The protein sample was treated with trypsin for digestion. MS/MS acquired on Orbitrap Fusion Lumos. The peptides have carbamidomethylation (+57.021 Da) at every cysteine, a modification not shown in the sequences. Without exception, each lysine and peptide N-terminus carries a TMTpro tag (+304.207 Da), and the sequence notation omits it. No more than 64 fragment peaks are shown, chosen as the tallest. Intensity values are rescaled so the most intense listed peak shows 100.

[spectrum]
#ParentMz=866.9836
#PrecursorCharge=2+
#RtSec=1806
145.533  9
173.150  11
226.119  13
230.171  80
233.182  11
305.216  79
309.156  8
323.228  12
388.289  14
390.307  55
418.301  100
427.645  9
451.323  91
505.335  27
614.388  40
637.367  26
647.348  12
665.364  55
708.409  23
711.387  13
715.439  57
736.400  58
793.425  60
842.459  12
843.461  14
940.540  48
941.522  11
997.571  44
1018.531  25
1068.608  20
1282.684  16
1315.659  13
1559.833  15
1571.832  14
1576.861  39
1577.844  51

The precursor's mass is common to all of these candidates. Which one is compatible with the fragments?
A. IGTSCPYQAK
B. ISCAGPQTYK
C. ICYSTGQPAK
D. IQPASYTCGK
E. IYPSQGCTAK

Answer: B
Matching b and y ions: 3 for A, 13 for B, 3 for C, 3 for D and 3 for E.

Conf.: high
Assigned peaks: b1 418.301; y1 451.323; cleaved tag 305.216; b5 793.425; b4 736.400; y3 715.439; a1 390.307; b3 665.364; y5 940.540; y6 997.571; y2 614.388; b2 505.335; a3 637.367; b7 1018.531; a4 708.409; y7 1068.608; y9 1315.659; internal PQ 226.119; b3-H2O 647.348